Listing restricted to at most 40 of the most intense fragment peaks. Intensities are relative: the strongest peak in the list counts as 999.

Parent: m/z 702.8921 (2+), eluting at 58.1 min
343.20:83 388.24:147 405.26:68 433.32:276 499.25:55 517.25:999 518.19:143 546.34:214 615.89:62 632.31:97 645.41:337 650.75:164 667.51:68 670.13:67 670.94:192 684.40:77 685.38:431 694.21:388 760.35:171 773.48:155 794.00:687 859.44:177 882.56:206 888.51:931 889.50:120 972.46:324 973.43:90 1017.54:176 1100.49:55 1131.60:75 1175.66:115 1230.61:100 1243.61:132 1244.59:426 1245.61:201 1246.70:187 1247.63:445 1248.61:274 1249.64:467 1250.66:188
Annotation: 388.24 = y3+ | 517.25 = y4+ | 632.31 = y5+ | 760.35 = y6+ | 859.44 = y7+ | 972.46 = y8+ | 433.32 = b1+ | 546.34 = b2+ | 645.41 = b3+ | 773.48 = b4+ | 888.51 = b5+ | 1017.54 = b6+ | 1131.60 = b7+ | 1230.61 = b8+ | 499.25 = y4-H2O+ | 405.26 = a1+ | 694.21 = prec-H2O++ | 518.19 = y4+ isotope | 889.50 = b5+ isotope | 973.43 = y8+ isotope
Interpretation: (tmtpro)-QLVQDENVR
Estimated confidence: 0.99
Elemental formula: C53[13C]7H102N16[15N]2O20
Monoisotopic mass: 1403.7693 Da
Share of listed intensity explained: 53%

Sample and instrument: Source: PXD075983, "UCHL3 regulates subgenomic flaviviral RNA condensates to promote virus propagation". The biological material was derived from Homo sapiens. Conditions of this sample: strain: HEK293; material: streptavidin pulldown of cell lysate; extract: biotinylated proteins (BASU proximity labelling, streptavidin enrichment); mixed conditions: ZIKV sfRNA-BoxB or control RNA motif, Zika virus or mock infection. Protease for the digest: trypsin. Instrument: Q Exactive HF; fragmentation: CID. Fragment masses are of low resolution, good to about 0.5 m/z.